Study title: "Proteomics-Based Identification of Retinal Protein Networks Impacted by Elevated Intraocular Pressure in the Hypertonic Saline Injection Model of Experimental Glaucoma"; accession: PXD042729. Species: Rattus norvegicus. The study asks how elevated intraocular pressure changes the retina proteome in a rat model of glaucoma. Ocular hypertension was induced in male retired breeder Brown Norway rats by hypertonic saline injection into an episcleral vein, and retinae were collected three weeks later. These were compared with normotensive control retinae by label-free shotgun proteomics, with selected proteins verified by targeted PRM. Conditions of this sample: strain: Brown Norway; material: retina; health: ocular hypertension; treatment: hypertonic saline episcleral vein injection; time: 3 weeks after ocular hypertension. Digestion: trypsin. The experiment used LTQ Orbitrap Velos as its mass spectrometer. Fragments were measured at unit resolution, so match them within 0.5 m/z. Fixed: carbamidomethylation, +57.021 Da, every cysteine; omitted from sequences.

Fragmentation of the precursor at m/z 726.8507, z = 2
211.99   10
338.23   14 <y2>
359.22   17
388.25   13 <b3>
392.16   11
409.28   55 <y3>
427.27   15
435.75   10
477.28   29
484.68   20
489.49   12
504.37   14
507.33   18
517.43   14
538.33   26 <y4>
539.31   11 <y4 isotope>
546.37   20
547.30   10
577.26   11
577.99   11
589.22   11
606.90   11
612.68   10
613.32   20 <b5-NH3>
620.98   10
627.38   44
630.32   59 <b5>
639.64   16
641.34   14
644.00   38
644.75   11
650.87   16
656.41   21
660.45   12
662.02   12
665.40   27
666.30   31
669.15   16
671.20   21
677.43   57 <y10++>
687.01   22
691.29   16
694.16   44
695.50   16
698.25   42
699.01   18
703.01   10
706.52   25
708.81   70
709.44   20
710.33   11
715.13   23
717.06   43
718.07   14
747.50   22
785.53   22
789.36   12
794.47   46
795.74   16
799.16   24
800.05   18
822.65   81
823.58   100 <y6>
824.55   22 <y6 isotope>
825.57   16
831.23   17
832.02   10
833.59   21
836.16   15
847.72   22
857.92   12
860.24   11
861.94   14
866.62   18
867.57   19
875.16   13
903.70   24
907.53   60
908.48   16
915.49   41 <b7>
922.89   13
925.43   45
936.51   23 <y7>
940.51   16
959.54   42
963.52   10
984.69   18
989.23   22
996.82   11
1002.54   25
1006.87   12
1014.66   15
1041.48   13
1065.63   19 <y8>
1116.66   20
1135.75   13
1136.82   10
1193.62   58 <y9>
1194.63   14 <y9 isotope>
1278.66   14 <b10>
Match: VCQEIVWEAYR
P(correct): 99%
Runners-up: none close
PTMs: only the fixed ones
Formula: C65H97N17O19S
Error: +0.1 ppm
Intensity explained: 24%
Backbone bonds with an ion: 9 of 10
From protein: Interphotoreceptor matrix proteoglycan 1 (Impg1, Q9ET62)
Protein's organism: Rattus norvegicus
Order not shown by the fragments: V6-W7